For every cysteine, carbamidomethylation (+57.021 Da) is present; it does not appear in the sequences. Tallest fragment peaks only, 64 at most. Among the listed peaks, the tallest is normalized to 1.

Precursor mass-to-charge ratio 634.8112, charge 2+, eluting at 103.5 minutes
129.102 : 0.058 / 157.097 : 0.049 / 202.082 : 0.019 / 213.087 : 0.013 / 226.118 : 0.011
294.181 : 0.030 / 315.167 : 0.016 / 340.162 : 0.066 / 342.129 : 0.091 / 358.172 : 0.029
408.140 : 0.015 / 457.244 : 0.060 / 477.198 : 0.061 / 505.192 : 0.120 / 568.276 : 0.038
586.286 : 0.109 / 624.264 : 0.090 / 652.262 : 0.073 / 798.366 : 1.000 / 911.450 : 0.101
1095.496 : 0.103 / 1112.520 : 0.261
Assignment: (carb)-ISNIPDEYFK (0.90)
Modified residues: carbamylation on the N-terminus | Molecular formula: C58H85N13O19 | Calculated monoisotopic mass: 1267.6085 Da | Precursor mass error: -0.5 ppm | Intensity explained: 94% | Precursor neutral mass: 1267.608 Da
Annotation: 129.102 a1, 157.097 b1, 202.082 internal SN, 213.087 internal PD, 226.118 b2-H2O, 294.181 y2, 315.167 internal SNI, 340.162 b3-H2O, 342.129 internal PDE, 358.172 b3, 408.140 internal DEY, 457.244 y3, 505.192 internal PDEY, 568.276 y4-H2O, 586.286 y4, 652.262 internal PDEYF, 798.366 y6, 911.450 y7, 1095.496 y9-NH3, 1112.520 y9

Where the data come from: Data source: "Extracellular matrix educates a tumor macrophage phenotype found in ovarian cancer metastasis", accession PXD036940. Sample from Homo sapiens. Sample conditions: clinical group: ovarian cancer metastasis; extract: ECM enrichment, urea solubilization, trypsin digest. Digestion was done with trypsin. Acquisition was done on Q Exactive.